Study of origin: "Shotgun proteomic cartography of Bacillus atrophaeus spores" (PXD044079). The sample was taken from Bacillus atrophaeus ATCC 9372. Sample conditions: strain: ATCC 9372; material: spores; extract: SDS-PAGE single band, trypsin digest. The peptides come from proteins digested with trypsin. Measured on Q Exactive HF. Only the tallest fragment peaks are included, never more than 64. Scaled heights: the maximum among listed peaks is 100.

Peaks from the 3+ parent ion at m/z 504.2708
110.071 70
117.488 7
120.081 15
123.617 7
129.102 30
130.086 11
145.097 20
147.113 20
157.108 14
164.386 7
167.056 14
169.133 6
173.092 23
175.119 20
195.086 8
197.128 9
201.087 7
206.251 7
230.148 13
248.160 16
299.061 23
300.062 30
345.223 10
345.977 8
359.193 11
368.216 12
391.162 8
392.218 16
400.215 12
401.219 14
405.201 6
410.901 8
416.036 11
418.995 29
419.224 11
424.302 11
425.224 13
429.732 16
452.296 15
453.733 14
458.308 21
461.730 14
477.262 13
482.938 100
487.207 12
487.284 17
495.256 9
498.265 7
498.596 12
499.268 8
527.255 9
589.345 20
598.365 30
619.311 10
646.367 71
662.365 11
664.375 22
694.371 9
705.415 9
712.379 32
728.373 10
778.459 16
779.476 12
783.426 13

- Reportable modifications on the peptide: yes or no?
  Yes, the peptide bears oxidation on M5.

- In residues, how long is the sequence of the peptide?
  Length: 13 residues.

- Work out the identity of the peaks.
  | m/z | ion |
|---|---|
| 175.119 | y1 |
| 345.223 | y3 |
| 458.308 | y4 |
| 589.345 | y5 |
| 646.367 | y6 |
| 783.426 | y7 |
| 392.218 | y7^2+ |
| 452.296 | b4 |
| 728.373 | b6 |
| 461.730 | b8^2+ |
| 527.255 | b9^2+ |
| 619.311 | b11^2+ |
| 157.108 | y1-18 |
| 664.375 | b6-64 |
| 424.302 | a4 |
| 482.938 | precursor-64^3+ |
| 498.265 | precursor-18^3+ |
| 498.596 | precursor-17^3+ |
| 110.071 | imm. H |

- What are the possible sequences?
  RPVVM[+15.9949]EHGMIAVR
Reliability: 95%
Close rivals: none close

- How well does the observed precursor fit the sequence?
  Expected m/z 504.2709; deviation -0.2 ppm.

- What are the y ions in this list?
  y1, y3, y4, y5, y6 and y7.

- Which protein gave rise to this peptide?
  Dihydrolipoamide acetyltransferase component of pyruvate dehydrogenase complex (BATR1942_10320, A0ABM5LYI3), residues 368 to 380.

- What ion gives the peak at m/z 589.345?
  Ion y5 is the peak at m/z 589.345: the last 5 residues (MIAVR), charge 1+.